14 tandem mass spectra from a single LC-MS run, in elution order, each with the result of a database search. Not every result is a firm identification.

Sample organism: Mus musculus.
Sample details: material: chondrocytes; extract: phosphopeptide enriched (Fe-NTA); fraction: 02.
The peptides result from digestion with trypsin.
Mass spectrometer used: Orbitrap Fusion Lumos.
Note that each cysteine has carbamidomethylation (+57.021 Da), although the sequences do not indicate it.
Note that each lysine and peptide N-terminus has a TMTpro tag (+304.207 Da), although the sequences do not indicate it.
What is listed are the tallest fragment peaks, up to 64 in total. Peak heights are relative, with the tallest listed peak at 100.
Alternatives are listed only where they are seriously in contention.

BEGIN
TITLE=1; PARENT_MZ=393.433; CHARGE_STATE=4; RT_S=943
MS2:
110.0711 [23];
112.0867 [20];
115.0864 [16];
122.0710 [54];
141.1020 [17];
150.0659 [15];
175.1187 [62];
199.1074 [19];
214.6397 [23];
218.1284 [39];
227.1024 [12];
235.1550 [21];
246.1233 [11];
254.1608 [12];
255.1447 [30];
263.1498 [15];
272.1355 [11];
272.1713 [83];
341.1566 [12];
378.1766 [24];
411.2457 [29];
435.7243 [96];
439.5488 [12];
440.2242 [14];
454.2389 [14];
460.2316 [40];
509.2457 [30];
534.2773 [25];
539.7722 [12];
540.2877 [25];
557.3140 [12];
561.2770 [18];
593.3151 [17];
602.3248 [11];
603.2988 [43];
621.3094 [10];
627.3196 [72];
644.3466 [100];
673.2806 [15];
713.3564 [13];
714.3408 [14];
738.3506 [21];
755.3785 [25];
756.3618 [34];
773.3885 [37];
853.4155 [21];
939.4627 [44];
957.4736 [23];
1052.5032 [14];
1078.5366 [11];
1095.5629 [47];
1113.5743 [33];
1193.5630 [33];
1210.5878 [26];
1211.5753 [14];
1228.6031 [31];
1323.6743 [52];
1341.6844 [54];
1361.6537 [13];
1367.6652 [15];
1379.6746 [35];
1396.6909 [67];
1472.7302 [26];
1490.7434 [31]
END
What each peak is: 175.1187 [y1], 272.1713 [y2], 644.3466 [y5], 939.4627 [y8], 254.1608 [y2-H2O], 255.1447 [y2-NH3], 627.3196 [y5-NH3], 621.3094 [b3-H3PO4], 110.0711 [immonium H], 112.0867 [immonium R-NH3]
Top hit: CS[+79.9663]SAHRSEPR - likely or CSS[+79.9663]AHRSEPR - long shot
Same sequence; the site is what is uncertain.
Precursor neutral mass: 1569.703 Da

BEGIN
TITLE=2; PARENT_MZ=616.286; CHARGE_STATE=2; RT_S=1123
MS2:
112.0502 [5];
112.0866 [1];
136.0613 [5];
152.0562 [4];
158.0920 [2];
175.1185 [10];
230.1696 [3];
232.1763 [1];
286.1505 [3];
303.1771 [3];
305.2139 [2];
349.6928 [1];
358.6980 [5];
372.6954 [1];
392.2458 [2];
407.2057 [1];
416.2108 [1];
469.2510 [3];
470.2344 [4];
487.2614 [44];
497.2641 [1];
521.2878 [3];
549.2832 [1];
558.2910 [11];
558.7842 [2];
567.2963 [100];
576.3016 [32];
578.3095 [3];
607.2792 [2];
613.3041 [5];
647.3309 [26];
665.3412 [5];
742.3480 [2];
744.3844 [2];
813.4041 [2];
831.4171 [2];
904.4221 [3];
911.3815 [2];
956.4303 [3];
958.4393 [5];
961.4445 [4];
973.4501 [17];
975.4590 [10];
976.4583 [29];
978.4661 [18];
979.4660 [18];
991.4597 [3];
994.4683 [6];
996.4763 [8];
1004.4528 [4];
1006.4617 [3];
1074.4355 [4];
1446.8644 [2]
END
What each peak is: 175.1185 [y1], 392.2458 [b1], 521.2878 [b2], 665.3412 [b4], 158.0920 [y1-NH3], 469.2510 [y4-H3PO4], 613.3041 [y6-H3PO4], 742.3480 [y7-H3PO4], 647.3309 [b4-H2O], 567.2963 [precursor-H3PO4++], 607.2792 [precursor-H2O++], 112.0866 [immonium R-NH3], 305.2139 [whole tag]
Top hit: SESGT[+79.9663]NPR - likely or SES[+79.9663]GTNPR - long shot
Same sequence; the site is what is uncertain.
Precursor neutral mass: 1230.557 Da

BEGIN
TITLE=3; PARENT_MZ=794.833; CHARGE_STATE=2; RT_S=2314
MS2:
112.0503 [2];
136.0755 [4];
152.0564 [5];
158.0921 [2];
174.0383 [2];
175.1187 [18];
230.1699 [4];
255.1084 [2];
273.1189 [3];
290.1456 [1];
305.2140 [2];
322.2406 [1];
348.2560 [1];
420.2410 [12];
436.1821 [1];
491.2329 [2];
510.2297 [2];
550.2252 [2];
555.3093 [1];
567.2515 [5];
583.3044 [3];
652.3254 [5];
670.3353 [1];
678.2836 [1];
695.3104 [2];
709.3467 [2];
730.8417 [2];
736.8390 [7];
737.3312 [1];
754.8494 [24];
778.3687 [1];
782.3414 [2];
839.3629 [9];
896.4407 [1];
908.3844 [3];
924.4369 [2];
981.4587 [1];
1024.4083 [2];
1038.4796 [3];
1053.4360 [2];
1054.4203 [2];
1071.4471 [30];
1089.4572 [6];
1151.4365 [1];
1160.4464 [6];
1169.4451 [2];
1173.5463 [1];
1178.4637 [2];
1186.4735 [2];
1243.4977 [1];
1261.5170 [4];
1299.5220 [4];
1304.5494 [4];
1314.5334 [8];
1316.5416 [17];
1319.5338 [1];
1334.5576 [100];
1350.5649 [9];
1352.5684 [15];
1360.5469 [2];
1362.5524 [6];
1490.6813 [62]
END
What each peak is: 175.1187 [y1], 290.1456 [y2], 510.2297 [y4], 567.2515 [y5], 695.3104 [y6], 782.3414 [y7], 839.3629 [y8], 420.2410 [b1], 583.3044 [b2], 1299.5220 [b9], 158.0921 [y1-NH3], 273.1189 [y2-NH3], 436.1821 [y3-NH3], 550.2252 [y5-NH3], 678.2836 [y6-NH3], 908.3844 [y9-H3PO4], 1071.4471 [y10-H3PO4], 652.3254 [b3-H3PO4], 709.3467 [b4-H3PO4], 924.4369 [b6-H3PO4], 981.4587 [b7-H3PO4], 1038.4796 [b8-H3PO4], 555.3093 [a2], 136.0755 [immonium Y], 305.2140 [whole tag]
Top hit: DYS[+79.9663]GSQGGYDR - near certain
Modifications: phosphorylation on S3
Precursor neutral mass: 1587.651 Da

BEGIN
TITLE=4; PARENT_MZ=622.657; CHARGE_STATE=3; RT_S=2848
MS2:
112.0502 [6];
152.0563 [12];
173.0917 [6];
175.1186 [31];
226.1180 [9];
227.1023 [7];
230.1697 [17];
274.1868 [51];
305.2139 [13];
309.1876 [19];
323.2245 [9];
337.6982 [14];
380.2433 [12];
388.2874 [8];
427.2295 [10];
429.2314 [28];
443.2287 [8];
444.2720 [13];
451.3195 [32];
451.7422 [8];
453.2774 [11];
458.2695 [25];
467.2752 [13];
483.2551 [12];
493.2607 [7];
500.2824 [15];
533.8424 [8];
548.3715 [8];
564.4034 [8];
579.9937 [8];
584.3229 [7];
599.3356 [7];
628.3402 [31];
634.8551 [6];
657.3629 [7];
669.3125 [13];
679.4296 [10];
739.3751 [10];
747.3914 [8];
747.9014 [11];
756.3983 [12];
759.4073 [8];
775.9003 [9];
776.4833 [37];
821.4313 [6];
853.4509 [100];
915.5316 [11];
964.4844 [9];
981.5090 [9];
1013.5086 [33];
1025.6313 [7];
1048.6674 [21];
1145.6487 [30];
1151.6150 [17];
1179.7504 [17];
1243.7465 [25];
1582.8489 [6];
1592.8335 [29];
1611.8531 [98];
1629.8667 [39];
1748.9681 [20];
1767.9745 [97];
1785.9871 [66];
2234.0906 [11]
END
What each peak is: 175.1186 [y1], 274.1868 [y2], 500.2824 [y4], 628.3402 [y6], 756.3983 [y7], 853.4509 [y8], 427.2295 [y8++], 981.5090 [y9], 1151.6150 [y11], 443.2287 [b5++], 1013.5086 [b6], 483.2551 [y4-NH3], 739.3751 [y7-NH3], 964.4844 [y9-NH3], 309.1876 [b3-H3PO4++], 337.6982 [b4-H3PO4++], 915.5316 [b6-H3PO4], 458.2695 [b6-H3PO4++], 599.3356 [b9-H3PO4++], 634.8551 [b10-H3PO4++], 747.9014 [b12-H3PO4++], 226.1180 [internal GAP], 305.2139 [whole tag]
Top hit: RSS[+79.9663]GLQPQGAPEVR - likely or RS[+79.9663]SGLQPQGAPEVR - long shot
Same sequence; the site is what is uncertain.
Precursor neutral mass: 1864.949 Da

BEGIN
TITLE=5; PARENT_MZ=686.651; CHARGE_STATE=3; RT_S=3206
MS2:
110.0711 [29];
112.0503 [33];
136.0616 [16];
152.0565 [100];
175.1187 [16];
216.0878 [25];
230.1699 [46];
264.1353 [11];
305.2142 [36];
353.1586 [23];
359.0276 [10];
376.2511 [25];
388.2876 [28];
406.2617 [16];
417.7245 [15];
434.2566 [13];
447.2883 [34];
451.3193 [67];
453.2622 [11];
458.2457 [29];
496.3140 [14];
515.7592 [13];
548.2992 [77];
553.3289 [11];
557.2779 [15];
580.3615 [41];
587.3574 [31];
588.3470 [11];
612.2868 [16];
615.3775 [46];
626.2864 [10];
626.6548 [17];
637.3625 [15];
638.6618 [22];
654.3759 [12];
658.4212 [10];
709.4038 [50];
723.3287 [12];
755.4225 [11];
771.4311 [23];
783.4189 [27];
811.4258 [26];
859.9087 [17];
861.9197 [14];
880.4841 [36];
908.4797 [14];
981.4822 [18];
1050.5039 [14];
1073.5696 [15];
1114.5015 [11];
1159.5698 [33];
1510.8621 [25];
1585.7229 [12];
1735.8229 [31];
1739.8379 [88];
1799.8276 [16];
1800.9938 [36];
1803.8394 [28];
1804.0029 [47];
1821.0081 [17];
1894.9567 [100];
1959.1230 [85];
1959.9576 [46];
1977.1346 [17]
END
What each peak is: 451.3193 [y1], 580.3615 [y2], 709.4038 [y3], 406.2617 [b1], 553.3289 [b2], 654.3759 [b3], 783.4189 [b4], 458.2457 [y5-H3PO4++], 515.7592 [y6-H3PO4++], 981.4822 [b6-CH4SO], 1114.5015 [b7-H3PO4], 626.2864 [b8-H3PO4++], 755.4225 [a4], 110.0711 [immonium H], 305.2142 [whole tag]
Top hit: TFTEM[+15.9949]DS[+79.9663]HEEK - near certain
Modifications: oxidation on M5 and phosphorylation on S7
Precursor neutral mass: 2056.931 Da

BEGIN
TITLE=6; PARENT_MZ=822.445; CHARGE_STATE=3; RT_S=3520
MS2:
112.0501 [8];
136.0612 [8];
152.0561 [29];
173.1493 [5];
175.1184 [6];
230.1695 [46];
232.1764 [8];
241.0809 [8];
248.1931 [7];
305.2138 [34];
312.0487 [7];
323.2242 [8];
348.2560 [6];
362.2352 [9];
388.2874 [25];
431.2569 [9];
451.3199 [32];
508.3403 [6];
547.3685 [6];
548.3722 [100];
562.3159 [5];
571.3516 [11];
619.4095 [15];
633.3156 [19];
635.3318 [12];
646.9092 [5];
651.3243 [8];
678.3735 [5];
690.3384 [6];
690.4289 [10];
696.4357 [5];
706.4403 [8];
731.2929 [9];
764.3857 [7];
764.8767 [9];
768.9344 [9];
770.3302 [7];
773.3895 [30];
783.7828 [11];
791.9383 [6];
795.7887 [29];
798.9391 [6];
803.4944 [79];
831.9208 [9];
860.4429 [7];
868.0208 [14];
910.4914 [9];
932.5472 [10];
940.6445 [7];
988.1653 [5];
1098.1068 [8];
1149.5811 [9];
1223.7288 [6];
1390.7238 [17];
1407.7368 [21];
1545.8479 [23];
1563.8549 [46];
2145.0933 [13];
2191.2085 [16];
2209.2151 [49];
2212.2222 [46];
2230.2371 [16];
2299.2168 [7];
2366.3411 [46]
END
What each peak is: 451.3199 [y1], 548.3722 [y2], 619.4095 [y3], 706.4403 [y4], 803.4944 [y5], 646.9092 [y7++], 690.4289 [y8++], 868.0208 [y12++], 362.2352 [b1], 731.2929 [b4], 831.9208 [b11++], 431.2569 [b2-H3PO4], 633.3156 [b4-H3PO4], 690.3384 [b5-H3PO4], 860.4429 [b7-H3PO4], 910.4914 [b14-H3PO4++], 305.2138 [whole tag]
Top hit: GS[+79.9663]SDGGLQSGKPSAPK - very likely or GSS[+79.9663]DGGLQSGKPSAPK - long shot
Same sequence; the site is what is uncertain.
Modifications: phosphorylation on S2
Precursor neutral mass: 2464.313 Da

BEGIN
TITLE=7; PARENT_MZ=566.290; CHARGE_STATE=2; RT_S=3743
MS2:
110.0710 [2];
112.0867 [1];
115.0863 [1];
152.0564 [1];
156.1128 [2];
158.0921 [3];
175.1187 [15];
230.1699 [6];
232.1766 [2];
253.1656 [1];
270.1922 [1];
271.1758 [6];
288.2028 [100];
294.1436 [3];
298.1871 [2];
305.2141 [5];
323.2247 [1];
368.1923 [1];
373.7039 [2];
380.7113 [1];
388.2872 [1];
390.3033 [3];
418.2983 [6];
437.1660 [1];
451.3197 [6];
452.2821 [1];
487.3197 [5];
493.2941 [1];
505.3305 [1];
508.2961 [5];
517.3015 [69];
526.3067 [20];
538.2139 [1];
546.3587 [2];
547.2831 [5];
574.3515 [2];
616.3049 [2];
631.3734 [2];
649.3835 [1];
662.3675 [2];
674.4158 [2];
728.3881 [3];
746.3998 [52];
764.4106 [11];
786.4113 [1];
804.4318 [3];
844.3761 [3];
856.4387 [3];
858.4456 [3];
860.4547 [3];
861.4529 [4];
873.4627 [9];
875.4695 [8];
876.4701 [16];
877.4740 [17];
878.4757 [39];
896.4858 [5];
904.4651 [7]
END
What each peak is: 175.1187 [y1], 288.2028 [y2], 547.2831 [y5], 418.2983 [b1], 844.3761 [b5], 158.0921 [y1-NH3], 270.1922 [y2-H2O], 271.1758 [y2-NH3], 616.3049 [y6-H3PO4], 487.3197 [b2-H3PO4], 574.3515 [b3-H3PO4], 631.3734 [b4-H3PO4], 746.3998 [b5-H3PO4], 390.3033 [a1], 517.3015 [precursor-H3PO4++], 112.0867 [immonium R-NH3], 305.2141 [whole tag]
Top hit: LS[+79.9663]SGDLR - likely or LSS[+79.9663]GDLR - long shot
Same sequence; the site is what is uncertain.
Precursor neutral mass: 1130.565 Da

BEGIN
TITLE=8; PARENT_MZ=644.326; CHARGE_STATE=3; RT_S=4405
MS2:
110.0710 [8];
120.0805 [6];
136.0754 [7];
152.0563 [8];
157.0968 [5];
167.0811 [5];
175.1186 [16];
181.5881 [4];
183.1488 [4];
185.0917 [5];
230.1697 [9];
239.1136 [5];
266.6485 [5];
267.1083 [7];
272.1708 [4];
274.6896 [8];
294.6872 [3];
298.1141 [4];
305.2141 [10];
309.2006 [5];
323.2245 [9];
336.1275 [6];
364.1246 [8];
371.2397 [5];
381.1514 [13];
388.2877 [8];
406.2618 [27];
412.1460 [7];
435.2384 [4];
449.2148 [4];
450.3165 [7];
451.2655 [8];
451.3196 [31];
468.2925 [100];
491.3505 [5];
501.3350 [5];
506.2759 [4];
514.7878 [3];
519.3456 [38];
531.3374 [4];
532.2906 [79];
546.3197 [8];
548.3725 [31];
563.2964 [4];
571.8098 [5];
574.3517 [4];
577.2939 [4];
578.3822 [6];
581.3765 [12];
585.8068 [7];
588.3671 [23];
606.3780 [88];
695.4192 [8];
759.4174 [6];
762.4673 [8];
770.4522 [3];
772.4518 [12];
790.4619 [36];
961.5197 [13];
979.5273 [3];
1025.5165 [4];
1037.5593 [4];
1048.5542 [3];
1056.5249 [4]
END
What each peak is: 175.1186 [y1], 435.2384 [y3], 532.2906 [y4], 266.6485 [y4++], 759.4174 [y6], 406.2618 [b1], 519.3456 [b2], 606.3780 [b3], 790.4619 [b5], 371.2397 [y3-CH4SO], 468.2925 [y4-CH4SO], 581.3765 [y5-CH4SO], 695.4192 [y6-CH4SO], 501.3350 [b2-H2O], 588.3671 [b3-H2O], 772.4518 [b5-H2O], 491.3505 [a2], 578.3822 [a3], 762.4673 [a5], 157.0968 [internal SP-CO], 167.0811 [internal SP-H2O], 185.0917 [internal SP], 305.2141 [whole tag]
Top hit: TISPSTS[+79.9663]NNIPLM[+15.9949]R - very likely or TISPST[+79.9663]SNNIPLM[+15.9949]R - long shot or TISPS[+79.9663]TSNNIPLM[+15.9949]R - long shot
Same sequence; the site is what is uncertain.
Modifications: phosphorylation on S7 and oxidation on M13
Precursor neutral mass: 1929.956 Da

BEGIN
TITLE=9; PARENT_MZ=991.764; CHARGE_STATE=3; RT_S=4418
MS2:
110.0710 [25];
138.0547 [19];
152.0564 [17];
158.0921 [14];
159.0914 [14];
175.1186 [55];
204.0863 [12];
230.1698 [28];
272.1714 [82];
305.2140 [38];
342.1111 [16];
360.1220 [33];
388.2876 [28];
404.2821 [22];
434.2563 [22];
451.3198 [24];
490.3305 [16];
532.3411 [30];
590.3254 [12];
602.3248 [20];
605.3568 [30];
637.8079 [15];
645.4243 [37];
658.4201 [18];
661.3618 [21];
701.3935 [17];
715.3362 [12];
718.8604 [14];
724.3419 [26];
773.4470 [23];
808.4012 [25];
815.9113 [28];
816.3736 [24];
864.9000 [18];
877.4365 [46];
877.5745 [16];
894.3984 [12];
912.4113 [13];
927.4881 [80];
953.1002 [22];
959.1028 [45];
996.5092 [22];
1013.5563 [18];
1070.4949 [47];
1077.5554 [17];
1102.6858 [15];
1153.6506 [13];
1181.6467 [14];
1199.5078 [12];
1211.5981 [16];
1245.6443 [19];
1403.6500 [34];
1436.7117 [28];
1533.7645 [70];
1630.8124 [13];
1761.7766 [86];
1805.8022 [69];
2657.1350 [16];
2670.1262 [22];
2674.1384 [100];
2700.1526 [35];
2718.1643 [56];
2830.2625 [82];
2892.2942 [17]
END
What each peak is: 175.1186 [y1], 590.3254 [y6], 661.3618 [y7], 877.4365 [y9], 434.2563 [b1], 808.4012 [b5], 1070.4949 [b7], 158.0921 [y1-NH3], 724.3419 [y14-H3PO4++], 1805.8022 [y17-H3PO4], 959.1028 [precursor-H3PO4+++], 159.0914 [immonium W], 305.2140 [whole tag]
Top hit: EGSTEFDWGDETS[+79.9663]RDSEASSVAAR - toss-up or EGSTEFDWGDET[+79.9663]SRDSEASSVAAR - long shot
Same sequence; the site is what is uncertain.
Precursor neutral mass: 2972.270 Da

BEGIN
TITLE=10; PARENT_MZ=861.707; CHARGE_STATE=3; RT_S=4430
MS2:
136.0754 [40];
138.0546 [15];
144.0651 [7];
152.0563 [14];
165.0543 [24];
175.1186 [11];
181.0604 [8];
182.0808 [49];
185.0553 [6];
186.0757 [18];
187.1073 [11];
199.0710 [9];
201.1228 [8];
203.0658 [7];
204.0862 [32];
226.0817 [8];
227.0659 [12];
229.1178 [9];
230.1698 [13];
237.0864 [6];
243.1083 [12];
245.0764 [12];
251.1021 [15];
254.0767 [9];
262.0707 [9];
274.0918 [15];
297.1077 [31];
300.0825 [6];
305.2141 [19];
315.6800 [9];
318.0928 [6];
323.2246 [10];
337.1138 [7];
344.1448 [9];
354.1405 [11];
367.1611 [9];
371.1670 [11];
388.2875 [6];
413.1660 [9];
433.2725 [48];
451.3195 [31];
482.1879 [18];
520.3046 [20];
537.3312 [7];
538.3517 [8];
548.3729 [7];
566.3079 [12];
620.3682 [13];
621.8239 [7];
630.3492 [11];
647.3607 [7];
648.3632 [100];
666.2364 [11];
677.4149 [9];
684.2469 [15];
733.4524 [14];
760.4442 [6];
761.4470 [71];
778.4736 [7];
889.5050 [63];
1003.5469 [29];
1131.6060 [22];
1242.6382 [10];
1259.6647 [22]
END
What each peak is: 182.0808 [y1], 297.1077 [y2], 433.2725 [b1], 520.3046 [b2], 648.3632 [b3], 761.4470 [b4], 889.5050 [b5], 1003.5469 [b6], 1131.6060 [b7], 1259.6647 [b8], 630.3492 [b3-H2O], 1242.6382 [b8-NH3], 620.3682 [a3], 733.4524 [a4], 185.0553 [internal DS-H2O], 201.1228 [internal DL-CO], 203.0658 [internal DS], 227.0659 [internal ED-H2O], 229.1178 [internal DL], 243.1083 [internal QN], 245.0764 [internal ED], 300.0825 [internal DSD-H2O], 318.0928 [internal DSD], 344.1448 [internal DLD], 371.1670 [internal QNQ], 136.0754 [immonium Y], 305.2141 [whole tag]
Top hit: QSQIQNQQSS[+79.9663]DLDSDVEDY - toss-up or QSQIQNQQSSDLDS[+79.9663]DVEDY - long shot or QSQIQNQQS[+79.9663]SDLDSDVEDY - long shot
Same sequence; the site is what is uncertain.
Precursor neutral mass: 2582.099 Da

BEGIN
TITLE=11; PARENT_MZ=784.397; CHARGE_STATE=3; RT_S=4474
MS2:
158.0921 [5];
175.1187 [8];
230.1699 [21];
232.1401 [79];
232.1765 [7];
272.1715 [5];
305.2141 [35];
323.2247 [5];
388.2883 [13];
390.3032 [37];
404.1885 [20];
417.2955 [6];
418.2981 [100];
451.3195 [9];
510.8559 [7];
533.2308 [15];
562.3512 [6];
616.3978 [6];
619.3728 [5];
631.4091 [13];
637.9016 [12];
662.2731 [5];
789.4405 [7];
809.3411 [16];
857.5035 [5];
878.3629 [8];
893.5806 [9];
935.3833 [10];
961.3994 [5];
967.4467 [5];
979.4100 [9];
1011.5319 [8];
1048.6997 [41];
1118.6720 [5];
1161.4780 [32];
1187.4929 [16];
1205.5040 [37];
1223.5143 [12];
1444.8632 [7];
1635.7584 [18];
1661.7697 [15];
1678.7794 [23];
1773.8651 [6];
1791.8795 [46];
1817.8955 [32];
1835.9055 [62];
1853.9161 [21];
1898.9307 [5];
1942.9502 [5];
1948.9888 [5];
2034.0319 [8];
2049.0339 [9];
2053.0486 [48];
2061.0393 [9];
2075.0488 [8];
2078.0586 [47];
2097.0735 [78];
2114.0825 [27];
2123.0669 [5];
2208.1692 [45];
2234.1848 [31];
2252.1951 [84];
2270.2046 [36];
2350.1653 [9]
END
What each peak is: 175.1187 [y1], 232.1401 [y2], 404.1885 [y4], 533.2308 [y5], 662.2731 [y6], 809.3411 [y7], 967.4467 [y14++], 418.2981 [b1], 616.3978 [b3], 1048.6997 [b4], 637.9016 [b6++], 158.0921 [y1-NH3], 878.3629 [y8-H3PO4], 979.4100 [y9-H3PO4], 1205.5040 [y11-H3PO4], 1835.9055 [y14-H3PO4], 1444.8632 [b8-H3PO4], 1011.5319 [b13-H3PO4++], 390.3032 [a1], 631.4091 [internal PTK], 857.5035 [internal PTKPE], 305.2141 [whole tag]
Top hit: LPTKPETS[+79.9663]FEEGDGR - very likely or LPTKPET[+79.9663]SFEEGDGR - long shot
Same sequence; the site is what is uncertain.
Modifications: phosphorylation on S8
Precursor neutral mass: 2350.169 Da

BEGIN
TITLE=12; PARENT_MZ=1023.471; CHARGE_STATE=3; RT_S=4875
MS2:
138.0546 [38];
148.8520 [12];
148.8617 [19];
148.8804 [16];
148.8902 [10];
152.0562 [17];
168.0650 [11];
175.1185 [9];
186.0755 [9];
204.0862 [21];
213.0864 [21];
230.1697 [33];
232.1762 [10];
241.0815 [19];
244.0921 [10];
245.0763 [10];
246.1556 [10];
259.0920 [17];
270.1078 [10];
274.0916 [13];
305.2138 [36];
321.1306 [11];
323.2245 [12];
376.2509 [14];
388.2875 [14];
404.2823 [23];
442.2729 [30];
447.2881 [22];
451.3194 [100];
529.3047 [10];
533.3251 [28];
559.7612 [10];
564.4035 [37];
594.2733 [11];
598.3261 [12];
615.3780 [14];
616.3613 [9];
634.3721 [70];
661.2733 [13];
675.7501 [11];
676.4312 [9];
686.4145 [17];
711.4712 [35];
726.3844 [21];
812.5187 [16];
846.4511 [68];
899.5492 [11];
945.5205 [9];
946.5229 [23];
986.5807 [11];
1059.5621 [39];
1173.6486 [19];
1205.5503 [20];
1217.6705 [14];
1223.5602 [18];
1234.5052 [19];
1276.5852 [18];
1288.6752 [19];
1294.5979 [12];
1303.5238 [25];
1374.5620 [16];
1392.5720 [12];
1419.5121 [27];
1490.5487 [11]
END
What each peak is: 451.3194 [y1], 564.4035 [y2], 711.4712 [y3], 812.5187 [y4], 899.5492 [y5], 986.5807 [y6], 1217.6705 [y9], 442.2729 [b1], 529.3047 [b2], 675.7501 [b8++], 598.3261 [b3-H3PO4], 726.3844 [b4-H3PO4], 1419.5121 [b9-H2O], 1490.5487 [b10-H2O], 305.2138 [whole tag]
Top hit: HSS[+79.9663]QTS[+79.9663]EESAIETGSSSSTFIK - toss-up or HSSQT[+79.9663]S[+79.9663]EESAIETGSSSSTFIK - long shot or HSS[+79.9663]QT[+79.9663]SEESAIETGSSSSTFIK - long shot
Same sequence; the site is what is uncertain.
Precursor neutral mass: 3067.391 Da

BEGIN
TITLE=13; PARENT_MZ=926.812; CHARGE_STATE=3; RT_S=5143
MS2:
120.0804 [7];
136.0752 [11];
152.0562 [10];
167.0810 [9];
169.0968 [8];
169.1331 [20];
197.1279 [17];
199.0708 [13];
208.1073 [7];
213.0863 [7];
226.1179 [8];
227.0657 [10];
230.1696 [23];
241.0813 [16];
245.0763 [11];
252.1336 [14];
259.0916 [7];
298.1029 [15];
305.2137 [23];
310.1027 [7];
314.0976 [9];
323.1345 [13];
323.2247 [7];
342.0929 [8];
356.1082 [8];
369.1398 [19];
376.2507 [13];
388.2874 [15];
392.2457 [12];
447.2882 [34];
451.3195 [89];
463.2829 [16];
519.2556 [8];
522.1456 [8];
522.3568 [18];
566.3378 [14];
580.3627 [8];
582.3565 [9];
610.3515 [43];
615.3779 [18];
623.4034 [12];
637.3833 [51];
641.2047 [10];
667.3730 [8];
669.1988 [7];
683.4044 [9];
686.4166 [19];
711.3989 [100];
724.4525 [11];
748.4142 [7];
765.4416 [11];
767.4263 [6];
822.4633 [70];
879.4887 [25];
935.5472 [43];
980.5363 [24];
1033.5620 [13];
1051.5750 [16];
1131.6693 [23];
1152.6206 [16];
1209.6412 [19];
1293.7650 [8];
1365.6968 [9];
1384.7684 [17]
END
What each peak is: 451.3195 [y1], 580.3627 [y2], 637.3833 [y3], 765.4416 [y4], 822.4633 [y5], 935.5472 [y6], 1131.6693 [y8], 566.3378 [y8++], 392.2457 [b1], 463.2829 [b2], 610.3515 [b3], 711.3989 [b4], 879.4887 [b6], 980.5363 [b7], 1051.5750 [b8], 1152.6206 [b9], 1209.6412 [b10], 748.4142 [y4-NH3], 1384.7684 [y11-H3PO4], 1033.5620 [b8-H2O], 1365.6968 [b12-H3PO4], 582.3565 [a3], 683.4044 [a4], 169.0968 [internal PA], 169.1331 [internal PV-CO], 197.1279 [internal PV], 120.0804 [immonium F], 305.2137 [whole tag]
Top hit: SAFTPATATGSS[+79.9663]PSPVLGQGEK - toss-up or SAFTPATATGSSPS[+79.9663]PVLGQGEK - toss-up or SAFTPATATGS[+79.9663]SPSPVLGQGEK - long shot
Same sequence; the site is what is uncertain.
Precursor neutral mass: 2777.414 Da

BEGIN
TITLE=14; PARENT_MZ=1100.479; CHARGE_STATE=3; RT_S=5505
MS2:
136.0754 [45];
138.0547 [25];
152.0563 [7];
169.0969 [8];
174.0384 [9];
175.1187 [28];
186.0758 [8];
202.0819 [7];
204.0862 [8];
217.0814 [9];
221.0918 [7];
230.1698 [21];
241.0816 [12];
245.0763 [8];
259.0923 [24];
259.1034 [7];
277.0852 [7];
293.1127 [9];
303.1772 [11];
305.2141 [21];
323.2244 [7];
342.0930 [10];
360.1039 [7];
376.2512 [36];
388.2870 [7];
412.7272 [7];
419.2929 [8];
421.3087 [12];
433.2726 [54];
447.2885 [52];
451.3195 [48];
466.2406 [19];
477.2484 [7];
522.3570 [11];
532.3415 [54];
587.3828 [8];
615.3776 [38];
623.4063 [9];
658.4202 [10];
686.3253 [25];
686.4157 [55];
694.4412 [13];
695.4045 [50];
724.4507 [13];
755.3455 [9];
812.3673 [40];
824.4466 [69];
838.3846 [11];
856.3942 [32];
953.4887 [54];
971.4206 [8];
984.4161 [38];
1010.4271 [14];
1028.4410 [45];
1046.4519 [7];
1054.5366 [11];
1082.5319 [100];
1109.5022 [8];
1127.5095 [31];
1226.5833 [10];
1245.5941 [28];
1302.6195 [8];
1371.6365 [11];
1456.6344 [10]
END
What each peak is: 175.1187 [y1], 303.1772 [y2], 466.2406 [y3], 686.3253 [y5], 433.2726 [b1], 532.3415 [b2], 695.4045 [b3], 824.4466 [b4], 953.4887 [b5], 1082.5319 [b6], 1245.5941 [b7], 1302.6195 [b8], 755.3455 [y6-H3PO4], 856.3942 [y7-H3PO4], 971.4206 [y8-H3PO4], 1028.4410 [y9-H3PO4], 1127.5095 [y10-H3PO4], 1226.5833 [y11-H3PO4], 1456.6344 [y13-H3PO4], 1371.6365 [b9-H2O], 1054.5366 [a6], 202.0819 [internal SN], 217.0814 [internal DT], 221.0918 [internal YG], 241.0816 [internal EE-H2O], 245.0763 [internal ED], 259.0923 [internal EE], 259.1034 [internal GSN], 293.1127 [internal YE], 342.0930 [internal EDD-H2O], 360.1039 [internal EDD], 136.0754 [immonium Y], 305.2141 [whole tag]
Top hit: QVYEEEYGSNLEDDVVGDTS[+79.9663]GYYQR - very likely or QVYEEEYGSNLEDDVVGDT[+79.9663]SGYYQR - long shot
Same sequence; the site is what is uncertain.
Modifications: phosphorylation on S20
Precursor neutral mass: 3298.415 Da